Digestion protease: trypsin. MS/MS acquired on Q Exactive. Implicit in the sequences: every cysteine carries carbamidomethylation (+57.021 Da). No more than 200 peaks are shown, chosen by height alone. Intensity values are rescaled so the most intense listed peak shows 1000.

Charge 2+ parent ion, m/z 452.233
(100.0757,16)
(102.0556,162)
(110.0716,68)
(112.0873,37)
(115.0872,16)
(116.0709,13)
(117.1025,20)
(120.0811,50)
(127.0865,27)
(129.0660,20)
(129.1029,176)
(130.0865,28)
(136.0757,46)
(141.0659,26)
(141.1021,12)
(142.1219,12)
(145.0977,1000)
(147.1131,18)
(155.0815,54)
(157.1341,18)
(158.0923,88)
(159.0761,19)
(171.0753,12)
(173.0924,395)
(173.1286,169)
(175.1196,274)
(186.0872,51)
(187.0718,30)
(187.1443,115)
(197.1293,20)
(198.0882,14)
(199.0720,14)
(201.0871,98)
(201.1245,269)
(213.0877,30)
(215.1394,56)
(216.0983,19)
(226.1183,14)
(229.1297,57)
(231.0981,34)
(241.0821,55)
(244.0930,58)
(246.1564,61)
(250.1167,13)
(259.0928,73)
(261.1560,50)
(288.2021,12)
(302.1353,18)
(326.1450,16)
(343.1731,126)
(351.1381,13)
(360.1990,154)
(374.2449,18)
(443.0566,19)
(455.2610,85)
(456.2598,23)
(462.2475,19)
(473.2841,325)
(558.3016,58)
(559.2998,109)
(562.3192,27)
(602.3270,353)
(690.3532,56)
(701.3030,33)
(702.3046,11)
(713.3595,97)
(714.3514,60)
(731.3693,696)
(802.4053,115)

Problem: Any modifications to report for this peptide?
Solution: None to report.

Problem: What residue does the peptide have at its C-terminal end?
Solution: Arginine, written R.

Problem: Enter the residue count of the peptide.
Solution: Its length is 8 residues.

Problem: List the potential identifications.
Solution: TAEEINAR
Certainty: 99%

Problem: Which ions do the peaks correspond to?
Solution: 145.0977 is a2 | 731.3693 is y6 | 173.0924 is b2 | 602.3270 is y5 | 473.2841 is y4 | 175.1196 is y1 | 102.0556 is Imm-E | 360.1990 is y3 | 343.1731 is y3-NH3 | 802.4053 is y7 | 201.0871 is int(AE) | 713.3595 is y6-H2O | 158.0923 is y1-NH3 | 259.0928 is int(EE) | 246.1564 is y2 | 229.1297 is y2-NH3 | 241.0821 is int(EE-H2O) | 155.0815 is b2-H2O | 186.0872 is int(NA) | 112.0873 is Imm-R-NH3 | 231.0981 is int(EE-CO) | 302.1353 is b3

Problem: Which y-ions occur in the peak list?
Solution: y1, y2, y3, y4, y5, y6 and y7.

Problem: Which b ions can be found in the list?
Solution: b2 and b3.